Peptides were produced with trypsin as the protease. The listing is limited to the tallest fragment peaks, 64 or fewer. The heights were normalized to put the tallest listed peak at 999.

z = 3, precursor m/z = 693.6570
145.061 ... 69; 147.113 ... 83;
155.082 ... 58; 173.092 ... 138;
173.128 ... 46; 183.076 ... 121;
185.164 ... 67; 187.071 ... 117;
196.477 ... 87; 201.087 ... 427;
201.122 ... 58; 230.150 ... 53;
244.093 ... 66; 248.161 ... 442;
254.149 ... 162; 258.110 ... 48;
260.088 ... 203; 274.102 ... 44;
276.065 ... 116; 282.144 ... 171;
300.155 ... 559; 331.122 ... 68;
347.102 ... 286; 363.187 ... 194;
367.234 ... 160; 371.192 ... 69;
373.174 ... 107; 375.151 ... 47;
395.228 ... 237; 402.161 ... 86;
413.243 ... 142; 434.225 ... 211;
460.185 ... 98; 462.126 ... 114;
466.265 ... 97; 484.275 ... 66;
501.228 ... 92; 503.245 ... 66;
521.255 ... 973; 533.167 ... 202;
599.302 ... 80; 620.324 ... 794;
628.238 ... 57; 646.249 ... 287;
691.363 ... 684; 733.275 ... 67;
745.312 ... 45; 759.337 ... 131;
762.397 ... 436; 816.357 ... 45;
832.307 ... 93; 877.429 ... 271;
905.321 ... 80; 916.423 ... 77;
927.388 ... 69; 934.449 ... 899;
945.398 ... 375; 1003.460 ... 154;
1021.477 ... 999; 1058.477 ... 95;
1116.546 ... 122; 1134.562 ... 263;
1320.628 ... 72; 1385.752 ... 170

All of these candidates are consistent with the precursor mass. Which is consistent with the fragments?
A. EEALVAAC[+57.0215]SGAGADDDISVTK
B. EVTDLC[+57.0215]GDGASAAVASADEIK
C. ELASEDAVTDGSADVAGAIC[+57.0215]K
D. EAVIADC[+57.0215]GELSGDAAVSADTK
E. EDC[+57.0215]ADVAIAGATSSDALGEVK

D.

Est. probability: 99%
Assignments: SG internal (145.06) | y1 (147.11) | a2 (173.09) | LS-CO internal (173.13) | b2-H2O (183.08) | AD internal (187.07) | b2 (201.09) | LS internal (201.12) | y2-H2O (230.15) | GDA internal (244.09) | y2 (248.16) | DAA internal (258.11) | SGD internal (260.09) | SAD internal (274.10) | DC[+57.0215] internal (276.07) | b3-H2O (282.14) | b3 (300.16) | SGDA internal (331.12) | ADC[+57.0215] internal (347.10) | y3 (363.19) | LSGD internal (373.17) | SADT internal (375.15) | b4-H2O (395.23) | b4 (413.24) | y4 (434.23) | IADC[+57.0215] internal (460.19) | DC[+57.0215]GE internal (462.13) | b5-H2O (466.27) | b5 (484.28) | y5-H2O (503.25) | y5 (521.26) | b6 (599.30) | y6 (620.32) | y7 (691.36) | b7 (759.34) | y8 (762.40) | b8 (816.36) | y9 (877.43) | b9-H2O (927.39) | y10 (934.45) | b9 (945.40) | y11-H2O (1003.46) | y11 (1021.48) | b10 (1058.48) | y12-H2O (1116.55) | y12 (1134.56) | y14 (1320.63)